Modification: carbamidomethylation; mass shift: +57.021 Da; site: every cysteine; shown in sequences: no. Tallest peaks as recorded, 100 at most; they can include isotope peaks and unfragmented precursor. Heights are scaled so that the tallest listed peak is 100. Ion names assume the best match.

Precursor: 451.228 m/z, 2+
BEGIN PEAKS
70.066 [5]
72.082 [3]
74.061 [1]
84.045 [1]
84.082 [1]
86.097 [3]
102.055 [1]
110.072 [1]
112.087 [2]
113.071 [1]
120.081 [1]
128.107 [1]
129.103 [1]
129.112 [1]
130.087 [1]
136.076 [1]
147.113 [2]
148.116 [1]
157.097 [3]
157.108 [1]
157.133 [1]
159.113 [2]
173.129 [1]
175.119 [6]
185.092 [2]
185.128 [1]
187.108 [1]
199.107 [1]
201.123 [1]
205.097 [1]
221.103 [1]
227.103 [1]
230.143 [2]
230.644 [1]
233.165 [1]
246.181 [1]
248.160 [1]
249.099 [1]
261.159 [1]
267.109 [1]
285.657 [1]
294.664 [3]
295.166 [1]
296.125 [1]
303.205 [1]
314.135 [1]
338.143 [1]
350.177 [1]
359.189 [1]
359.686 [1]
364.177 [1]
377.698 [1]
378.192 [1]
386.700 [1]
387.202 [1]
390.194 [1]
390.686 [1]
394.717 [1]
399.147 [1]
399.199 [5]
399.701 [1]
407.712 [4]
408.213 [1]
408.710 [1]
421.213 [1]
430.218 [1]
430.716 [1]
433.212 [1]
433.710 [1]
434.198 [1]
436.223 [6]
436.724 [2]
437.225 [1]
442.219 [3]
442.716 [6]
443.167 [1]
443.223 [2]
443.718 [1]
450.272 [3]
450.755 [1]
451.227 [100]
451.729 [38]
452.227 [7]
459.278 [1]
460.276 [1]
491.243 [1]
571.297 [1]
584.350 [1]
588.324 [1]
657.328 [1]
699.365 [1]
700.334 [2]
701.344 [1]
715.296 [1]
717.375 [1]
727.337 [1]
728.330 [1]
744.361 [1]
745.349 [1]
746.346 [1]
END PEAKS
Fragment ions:
* 175.119 = y1
* 459.278 = y3
* 588.324 = y4
* 294.664 = y4^2+
* 359.189 = y5^2+
* 407.712 = y6^2+
* 185.092 = b2
* 314.135 = b3
* 727.337 = b6
* 364.177 = b6^2+
* 157.108 = y1-18
* 571.297 = y4-17
* 285.657 = y4-18^2+
* 700.334 = y5-17
* 350.177 = y5-18^2+
* 399.199 = y6-17^2+
* 296.125 = b3-18
* 157.097 = a2
* 442.219 = p-18^2+
* 442.716 = p-17^2+
* 451.227 = p^2+
* 199.107 = PE-28 internal
* 227.103 = PE internal
* 70.066 = Imm-P
* 84.045 = Imm-E-18
* 102.055 = Imm-E
* 112.087 = Imm-R-17
* 129.112 = Imm-R
* 295.166 = y4^2+ M+1
* 399.701 = y6-17^2+ M+1
* 408.213 = y6^2+ M+1
* 451.729 = p^2+ M+1
* 452.227 = p^2+ M+2
* 701.344 = y5-17 M+1
Proposed peptide: SPEERQR
Match probability: 0.95
Competing matches: nothing close
PTMs: none
Molecular formula: C35H60N14O14
Monoisotopic mass: 900.4413 Da
Protein match: Transcription factor SKN7 (SKN7, P38889)
Protein positions: 153-159
Species: Saccharomyces cerevisiae
Neutral mass: 900.441 Da

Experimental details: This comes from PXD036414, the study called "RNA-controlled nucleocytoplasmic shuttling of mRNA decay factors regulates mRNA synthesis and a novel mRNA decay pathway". Source species: Saccharomyces cerevisiae. Conditions of this sample: treatment: anti-FLAG pull-down (bait Xrn1-FLAG); extract: SDS-PAGE in-gel tryptic digest. Protein cleavage by trypsin. Instrument: Q Exactive (fragmentation by HCD).